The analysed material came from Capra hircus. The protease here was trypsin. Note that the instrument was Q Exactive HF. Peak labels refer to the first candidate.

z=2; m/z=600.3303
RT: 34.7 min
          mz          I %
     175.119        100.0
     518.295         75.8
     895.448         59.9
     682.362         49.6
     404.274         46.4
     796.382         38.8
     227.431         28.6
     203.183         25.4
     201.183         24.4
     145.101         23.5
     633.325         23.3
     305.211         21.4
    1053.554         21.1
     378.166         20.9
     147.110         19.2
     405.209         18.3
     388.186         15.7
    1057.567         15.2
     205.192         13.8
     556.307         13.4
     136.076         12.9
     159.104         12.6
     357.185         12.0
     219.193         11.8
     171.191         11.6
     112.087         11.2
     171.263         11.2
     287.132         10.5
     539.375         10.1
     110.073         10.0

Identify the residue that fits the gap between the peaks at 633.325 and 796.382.
Observed difference: 163.057. Matching residue: tyrosine (Y). Residue mass: 163.063.

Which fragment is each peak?
175.12 is y1 | 405.21 is y3 | 518.30 is y4 | 633.33 is y5 | 796.38 is y6 | 404.27 is b1 | 682.36 is b3 | 287.13 is y2-NH3 | 388.19 is y3-NH3 | 112.09 is imm(R-NH3) | 136.08 is imm(Y) | 305.21 is cleaved tag

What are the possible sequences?
[iTRAQ8plex]-VYDITER
Certainty: 0.98

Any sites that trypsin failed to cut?
No, none.